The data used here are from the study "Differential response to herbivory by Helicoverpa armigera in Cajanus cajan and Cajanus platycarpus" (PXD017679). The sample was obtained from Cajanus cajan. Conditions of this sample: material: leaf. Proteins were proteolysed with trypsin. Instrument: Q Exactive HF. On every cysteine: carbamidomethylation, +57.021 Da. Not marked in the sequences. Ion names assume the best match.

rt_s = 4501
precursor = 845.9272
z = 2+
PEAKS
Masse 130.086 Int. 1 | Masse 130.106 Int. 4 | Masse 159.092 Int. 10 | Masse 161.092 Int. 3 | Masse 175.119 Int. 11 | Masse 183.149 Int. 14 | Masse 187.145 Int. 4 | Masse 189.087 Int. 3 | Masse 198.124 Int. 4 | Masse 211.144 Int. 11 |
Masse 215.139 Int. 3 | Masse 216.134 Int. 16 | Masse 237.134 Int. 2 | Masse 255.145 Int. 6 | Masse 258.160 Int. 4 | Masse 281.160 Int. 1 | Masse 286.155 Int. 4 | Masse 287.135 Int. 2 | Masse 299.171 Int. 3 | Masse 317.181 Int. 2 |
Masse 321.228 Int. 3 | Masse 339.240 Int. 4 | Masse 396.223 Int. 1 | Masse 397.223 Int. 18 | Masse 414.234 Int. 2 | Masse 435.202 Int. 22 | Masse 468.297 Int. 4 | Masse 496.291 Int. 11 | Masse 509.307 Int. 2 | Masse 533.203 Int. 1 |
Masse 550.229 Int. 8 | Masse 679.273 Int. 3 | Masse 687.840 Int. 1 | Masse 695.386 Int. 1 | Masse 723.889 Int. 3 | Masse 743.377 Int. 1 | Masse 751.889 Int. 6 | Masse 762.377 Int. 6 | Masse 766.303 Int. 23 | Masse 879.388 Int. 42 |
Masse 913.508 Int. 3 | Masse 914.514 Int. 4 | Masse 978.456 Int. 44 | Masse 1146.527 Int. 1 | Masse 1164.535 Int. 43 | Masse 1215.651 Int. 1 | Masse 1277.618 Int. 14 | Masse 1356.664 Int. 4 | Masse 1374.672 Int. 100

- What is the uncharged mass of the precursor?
  The m/z less the proton mass (1.00728), all multiplied by 2, is 1689.840 Da.

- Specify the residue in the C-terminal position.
  Arginine (R).

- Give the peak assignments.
  175.119 y1 +R, 435.202 y3 +ME, 550.229 y4 +D, 679.273 y5 +E, 766.303 y6 +S, 879.388 y7 +I, 978.456 y8 +V, 1164.535 y9 +W, 1277.618 y10 +L, 1374.672 y11 +P, 687.840 y11++, 751.889 y12++ +K, 189.087 b2 +TS, 317.181 b3 +K, 414.234 b4 +P, 287.135 y2-NH3, 533.203 y4-NH3, 1146.527 y9-H2O, 1356.664 y11-H2O, 743.377 y12-NH3++, 299.171 b3-H2O, 396.223 b4-H2O, 509.307 b5-H2O, 695.386 b6-H2O, 161.092 a2, 183.149 int(PL-CO), 198.124 int(SK-H2O), 211.144 int(PL), 216.134 int(SK), 258.160 int(WV-CO), 286.155 int(WV), 339.240 int(KPL), 397.223 int(PLW), 496.291 int(PLWV), 159.092 imm(W)

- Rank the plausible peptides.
  TSKPLWVISEDMER, 99%